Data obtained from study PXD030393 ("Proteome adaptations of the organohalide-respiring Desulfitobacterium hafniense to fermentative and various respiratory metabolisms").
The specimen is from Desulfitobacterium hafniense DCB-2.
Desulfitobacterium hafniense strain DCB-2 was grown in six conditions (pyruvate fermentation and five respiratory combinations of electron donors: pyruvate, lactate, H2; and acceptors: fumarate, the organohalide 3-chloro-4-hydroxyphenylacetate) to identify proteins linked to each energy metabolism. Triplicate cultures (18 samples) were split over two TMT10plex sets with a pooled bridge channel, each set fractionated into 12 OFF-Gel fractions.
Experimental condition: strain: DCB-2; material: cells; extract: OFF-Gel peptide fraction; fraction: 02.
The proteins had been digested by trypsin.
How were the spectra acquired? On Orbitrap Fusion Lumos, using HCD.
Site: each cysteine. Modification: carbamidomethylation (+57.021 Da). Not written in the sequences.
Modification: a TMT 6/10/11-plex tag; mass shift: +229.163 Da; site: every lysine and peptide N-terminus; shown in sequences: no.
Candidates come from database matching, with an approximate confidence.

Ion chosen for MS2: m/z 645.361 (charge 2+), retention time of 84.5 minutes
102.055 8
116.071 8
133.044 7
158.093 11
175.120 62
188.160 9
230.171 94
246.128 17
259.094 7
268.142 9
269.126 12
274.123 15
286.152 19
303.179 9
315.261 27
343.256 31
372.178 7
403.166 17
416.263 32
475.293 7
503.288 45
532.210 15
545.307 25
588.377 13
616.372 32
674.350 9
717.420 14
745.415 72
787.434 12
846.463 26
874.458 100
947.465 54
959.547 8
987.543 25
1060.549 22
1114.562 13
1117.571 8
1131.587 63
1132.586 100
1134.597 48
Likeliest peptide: ICLEELQR (99%)
Formula: C52[13C]4H97N14[15N]O17S
Monoisotopic mass: 1288.7012 Da
Share of listed intensity explained: 74%
Backbone bonds with an ion: 7 of 7
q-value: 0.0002
Source protein: Peptidase M42 family protein (Dhaf_2768, B8FX73)
Residues: 189-196
Neutral mass: 1288.707 Da
Explained peaks: imm(E) = 102.055, imm(C(cam)) = 133.044, y1-NH3 = 158.093, y1 = 175.120, tag ion = 230.171, CL-CO internal = 246.128, EE internal = 259.094, CL internal = 274.123, y2-NH3 = 286.152, y2 = 303.179, a1 = 315.261, b1 = 343.256, LEE internal = 372.178, CLE internal = 403.166, y3 = 416.263, a2 = 475.293, b2 = 503.288, CLEE internal = 532.210, y4 = 545.307, a3 = 588.377, b3 = 616.372, y5 = 674.350, a4 = 717.420, b4 = 745.415, y6 = 787.434, a5 = 846.463, b5 = 874.458, y7 = 947.465, a6 = 959.547, b6 = 987.543